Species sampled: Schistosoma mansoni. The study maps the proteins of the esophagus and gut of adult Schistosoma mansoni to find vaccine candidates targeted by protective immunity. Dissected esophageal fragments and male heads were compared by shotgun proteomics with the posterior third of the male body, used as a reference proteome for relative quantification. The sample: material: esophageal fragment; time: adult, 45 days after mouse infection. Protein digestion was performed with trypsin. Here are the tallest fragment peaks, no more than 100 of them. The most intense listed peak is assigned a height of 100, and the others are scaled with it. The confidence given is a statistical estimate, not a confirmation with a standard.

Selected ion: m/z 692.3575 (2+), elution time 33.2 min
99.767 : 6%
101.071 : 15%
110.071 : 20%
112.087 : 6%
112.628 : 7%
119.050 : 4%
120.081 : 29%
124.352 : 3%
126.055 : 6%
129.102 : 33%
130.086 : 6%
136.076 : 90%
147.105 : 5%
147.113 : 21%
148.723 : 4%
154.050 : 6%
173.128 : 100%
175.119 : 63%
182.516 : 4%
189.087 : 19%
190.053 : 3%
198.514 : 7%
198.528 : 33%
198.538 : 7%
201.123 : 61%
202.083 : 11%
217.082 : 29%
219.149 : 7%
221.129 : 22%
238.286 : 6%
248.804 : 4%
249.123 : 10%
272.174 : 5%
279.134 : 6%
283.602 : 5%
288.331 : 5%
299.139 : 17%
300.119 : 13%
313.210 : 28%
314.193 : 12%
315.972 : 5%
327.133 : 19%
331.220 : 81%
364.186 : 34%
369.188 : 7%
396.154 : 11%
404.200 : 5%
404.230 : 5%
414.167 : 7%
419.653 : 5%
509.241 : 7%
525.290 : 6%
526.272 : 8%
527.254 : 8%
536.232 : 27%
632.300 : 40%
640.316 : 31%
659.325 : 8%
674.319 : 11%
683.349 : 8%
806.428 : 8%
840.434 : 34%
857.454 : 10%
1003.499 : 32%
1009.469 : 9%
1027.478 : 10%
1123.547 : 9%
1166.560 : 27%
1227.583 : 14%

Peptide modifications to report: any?
No reportable modification.

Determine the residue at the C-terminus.
It is arginine (R).

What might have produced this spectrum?
TVYYSINPDRR
How sure: 98%

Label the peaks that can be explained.
ion	m/z
imm R-NH3	112.087
imm Y	136.076
a2	173.128
y1	175.119
b2	201.123
int YY-CO	299.139
y2-H2O	313.210
y2-NH3	314.193
int YY	327.133
y2	331.220
b3	364.186
int PDR	369.188
int YYS-H2O	396.154
int YYS	414.167
b4-H2O	509.241
y4-H2O	525.290
y4-NH3	526.272
b4	527.254
y5-NH3	640.316
precursor-H2O++	683.349
y7-NH3	840.434
y7	857.454
y8-NH3	1003.499
y9-NH3	1166.560

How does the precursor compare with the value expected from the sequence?
Calculated m/z: 692.3544; error: +4.5 ppm.

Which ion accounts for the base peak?
Assignment for m/z 173.128: a2, i.e. the first 2 residues (TV), charge 1+, minus CO.